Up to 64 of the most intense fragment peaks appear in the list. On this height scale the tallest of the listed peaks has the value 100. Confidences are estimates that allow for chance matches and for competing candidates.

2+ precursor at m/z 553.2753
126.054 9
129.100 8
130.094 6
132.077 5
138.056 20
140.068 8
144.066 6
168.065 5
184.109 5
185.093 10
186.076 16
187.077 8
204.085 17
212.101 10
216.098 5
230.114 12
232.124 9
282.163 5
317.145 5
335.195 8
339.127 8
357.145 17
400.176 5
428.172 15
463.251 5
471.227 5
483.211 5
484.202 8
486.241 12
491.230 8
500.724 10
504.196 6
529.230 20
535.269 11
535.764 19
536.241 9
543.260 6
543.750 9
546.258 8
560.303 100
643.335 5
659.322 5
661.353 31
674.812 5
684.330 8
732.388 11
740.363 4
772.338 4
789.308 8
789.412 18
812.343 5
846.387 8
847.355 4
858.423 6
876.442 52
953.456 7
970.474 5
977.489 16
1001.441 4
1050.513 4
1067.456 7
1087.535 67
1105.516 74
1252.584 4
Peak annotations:
335.195,y3
463.251,y5
560.303,y6
661.353,y7
732.388,y8
789.412,y9
876.442,y10
977.489,y11
230.114,b2
317.145,b3
546.258,b6
643.335,y7-H2O
858.423,y10-H2O
212.101,b2-H2O
357.145,b4-NH3
428.172,b5-NH3
529.230,b6-NH3
216.098,internal SGA
Putative peptide: QTSGATPGASTK
Estimated confidence: 99%
PTMs: none
Chemical formula: C44H76N14O19
Error: -4.6 ppm
Intensity explained: 42%
Bond coverage: 8 of 11
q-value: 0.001
Protein match: SHSP domain-containing protein (A0A1Z5L967)
Residues: 57-68
Taxon: Ornithodoros moubata
Precursor neutral mass: 1104.536 Da
Residues whose order the peaks leave open: G8-A9, S10-K12

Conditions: The sample was taken from Ornithodoros moubata. The sample: material: saliva; time: adult. Enzyme used for proteolysis: trypsin. Instrument of acquisition: TripleTOF 6600.